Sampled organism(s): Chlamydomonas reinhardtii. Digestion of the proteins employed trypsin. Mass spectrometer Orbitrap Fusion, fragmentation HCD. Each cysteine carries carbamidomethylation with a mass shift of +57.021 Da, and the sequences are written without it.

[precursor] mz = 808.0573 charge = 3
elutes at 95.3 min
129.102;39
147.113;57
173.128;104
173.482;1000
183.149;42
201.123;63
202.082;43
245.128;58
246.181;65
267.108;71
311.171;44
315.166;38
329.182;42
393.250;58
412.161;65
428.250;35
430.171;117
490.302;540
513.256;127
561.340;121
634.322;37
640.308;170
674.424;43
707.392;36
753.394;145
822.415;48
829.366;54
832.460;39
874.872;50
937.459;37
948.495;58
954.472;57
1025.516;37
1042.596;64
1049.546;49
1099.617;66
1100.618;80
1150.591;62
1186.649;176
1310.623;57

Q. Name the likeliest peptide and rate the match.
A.
#1 HEYPIISNASCTTNCLAPFVK, 99%

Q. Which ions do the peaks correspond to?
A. 129.102 -> y1-H2O+ | 147.113 -> y1+ | 173.128 -> IS-CO internal | 201.123 -> IS internal | 202.082 -> SN internal | 245.128 -> PF internal | 246.181 -> y2+ | 267.108 -> b2+ | 315.166 -> ISN internal | 393.250 -> y3+ | 412.161 -> b3-H2O+ | 428.250 -> IISN internal | 430.171 -> b3+ | 490.302 -> y4+ | 513.256 -> b9++ | 561.340 -> y5+ | 640.308 -> b5+ | 674.424 -> y6+ | 753.394 -> b6+ | 822.415 -> b7-H2O+ | 874.872 -> b15++ | 948.495 -> y8+ | 954.472 -> b8+ | 1049.546 -> y9+ | 1150.591 -> y10+ | 1310.623 -> y11+

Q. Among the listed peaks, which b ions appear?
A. b2, b3, b5, b6, b8, b9 and b15.

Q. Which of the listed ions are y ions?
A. y1, y2, y3, y4, y5, y6, y8, y9, y10 and y11.

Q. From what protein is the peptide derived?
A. Glyceraldehyde-3-phosphate dehydrogenase A, chloroplastic (GAPA, P50362), residues 180 to 200.